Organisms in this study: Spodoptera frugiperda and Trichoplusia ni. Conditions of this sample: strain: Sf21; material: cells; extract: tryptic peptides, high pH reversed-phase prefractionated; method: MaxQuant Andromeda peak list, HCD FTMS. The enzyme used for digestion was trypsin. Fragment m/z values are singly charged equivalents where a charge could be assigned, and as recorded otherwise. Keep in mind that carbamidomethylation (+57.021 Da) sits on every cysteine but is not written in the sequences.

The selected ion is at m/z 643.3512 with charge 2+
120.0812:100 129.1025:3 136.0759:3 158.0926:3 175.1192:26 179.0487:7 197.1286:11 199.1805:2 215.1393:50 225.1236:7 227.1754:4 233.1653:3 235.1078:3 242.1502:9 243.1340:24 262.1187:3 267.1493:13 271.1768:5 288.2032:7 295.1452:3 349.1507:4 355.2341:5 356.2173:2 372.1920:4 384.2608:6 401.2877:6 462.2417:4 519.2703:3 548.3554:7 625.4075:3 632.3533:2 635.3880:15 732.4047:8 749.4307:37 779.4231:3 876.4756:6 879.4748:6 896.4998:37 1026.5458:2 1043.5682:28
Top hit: ELFFNSFLLR (confidence 0.99)
PTMs: none
Formula: C63H92N14O15
Precursor mass error: +0.9 ppm
Explained intensity: 87%
Measured neutral mass: 1284.688 Da
Stretches of unproven order: E1-L2
Ion assignments:
175.1192  y1
288.2032  y2
401.2877  y3
548.3554  y4
635.3880  y5
749.4307  y6
896.4998  y7
1043.5682  y8
243.1340  b2
158.0926  y1-NH3
271.1768  y2-NH3
384.2608  y3-NH3
732.4047  y6-NH3
879.4748  y7-NH3
1026.5458  y8-NH3
225.1236  b2-H2O
372.1920  b3-H2O
215.1393  a2
199.1805  int. LL-CO
227.1754  int. LL
235.1078  int. SF
262.1187  int. FN
267.1493  int. FF-CO
295.1452  int. FF
349.1507  int. FNS
120.0812  imm. F